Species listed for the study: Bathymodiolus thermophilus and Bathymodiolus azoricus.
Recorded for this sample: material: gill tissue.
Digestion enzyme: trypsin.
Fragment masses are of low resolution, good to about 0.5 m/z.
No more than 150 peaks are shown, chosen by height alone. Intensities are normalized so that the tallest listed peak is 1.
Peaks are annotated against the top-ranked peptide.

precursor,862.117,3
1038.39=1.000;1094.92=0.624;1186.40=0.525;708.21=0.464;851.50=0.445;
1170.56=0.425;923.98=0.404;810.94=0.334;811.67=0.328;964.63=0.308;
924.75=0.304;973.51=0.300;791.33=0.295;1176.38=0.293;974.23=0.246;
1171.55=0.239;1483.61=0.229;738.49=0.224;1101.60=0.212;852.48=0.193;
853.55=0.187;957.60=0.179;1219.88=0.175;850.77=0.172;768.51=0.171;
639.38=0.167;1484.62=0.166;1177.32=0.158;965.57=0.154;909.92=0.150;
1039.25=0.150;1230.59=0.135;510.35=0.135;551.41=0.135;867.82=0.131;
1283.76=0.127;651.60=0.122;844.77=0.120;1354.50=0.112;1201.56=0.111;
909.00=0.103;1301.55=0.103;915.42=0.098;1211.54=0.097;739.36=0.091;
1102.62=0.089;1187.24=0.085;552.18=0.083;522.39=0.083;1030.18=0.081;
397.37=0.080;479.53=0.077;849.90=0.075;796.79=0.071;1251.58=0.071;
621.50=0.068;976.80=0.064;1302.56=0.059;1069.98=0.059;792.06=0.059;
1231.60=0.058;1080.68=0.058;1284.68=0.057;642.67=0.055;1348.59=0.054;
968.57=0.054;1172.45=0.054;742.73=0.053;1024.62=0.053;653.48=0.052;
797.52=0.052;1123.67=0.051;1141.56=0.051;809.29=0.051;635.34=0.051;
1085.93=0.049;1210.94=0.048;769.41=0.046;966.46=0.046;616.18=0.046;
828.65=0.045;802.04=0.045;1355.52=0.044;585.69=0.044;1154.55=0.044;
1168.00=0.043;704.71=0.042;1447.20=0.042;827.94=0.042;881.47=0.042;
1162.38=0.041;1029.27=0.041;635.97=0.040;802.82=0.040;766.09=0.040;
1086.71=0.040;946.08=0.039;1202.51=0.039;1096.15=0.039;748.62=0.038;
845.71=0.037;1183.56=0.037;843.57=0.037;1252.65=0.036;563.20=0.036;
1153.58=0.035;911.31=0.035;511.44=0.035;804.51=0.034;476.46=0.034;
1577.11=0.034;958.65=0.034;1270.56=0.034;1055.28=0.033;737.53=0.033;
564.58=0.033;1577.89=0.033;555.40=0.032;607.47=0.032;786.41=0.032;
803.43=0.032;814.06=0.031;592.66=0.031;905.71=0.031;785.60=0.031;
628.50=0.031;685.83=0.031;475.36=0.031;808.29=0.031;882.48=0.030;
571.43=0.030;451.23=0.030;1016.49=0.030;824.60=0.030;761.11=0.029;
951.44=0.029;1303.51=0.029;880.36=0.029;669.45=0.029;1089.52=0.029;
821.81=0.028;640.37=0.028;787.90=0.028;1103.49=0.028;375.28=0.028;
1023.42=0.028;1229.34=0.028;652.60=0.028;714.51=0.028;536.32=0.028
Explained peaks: [(397.37, "y3"), (510.35, "y4"), (511.44, "y4 iso1"), (551.41, "y9++"), (639.38, "y5"), (640.37, "y5 iso1"), (651.60, "y11++"), (653.48, "b6"), (708.21, "y12++"), (738.49, "y6"), (739.36, "y6 iso1"), (768.51, "b7"), (769.41, "b7 iso1"), (791.33, "y21+++"), (810.94, "b15++"), (851.50, "y7"), (867.82, "b16++"), (881.47, "b8"), (909.00, "y16++"), (923.98, "b17++"), (957.60, "y17-H2O++"), (964.63, "y8"), (965.57, "y8 iso1"), (968.57, "b9"), (973.51, "b18++"), (1038.39, "b19++"), (1094.92, "b20++"), (1101.60, "y9"), (1102.62, "y9 iso1"), (1170.56, "b11"), (1171.55, "b11 iso1"), (1176.38, "b21++"), (1186.40, "y21++"), (1219.88, "b22++"), (1230.59, "y10"), (1231.60, "y10 iso1"), (1283.76, "b12 or y11-H2O"), (1301.55, "y11"), (1302.56, "y11 iso1"), (1354.50, "b13"), (1355.52, "b13 iso1"), (1483.61, "b14"), (1484.62, "b14 iso1")]
Proposed peptides: {"NVPARDDLSSDIAEHLIVELYSK": "confident"}
Modified residues: none
Calculated mass: 2583.3180 Da
Matched intensity: 59%
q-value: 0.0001
Neutral mass: 2583.329 Da
Order not shown by the fragments: N1-V2, P3-D6, S10-D11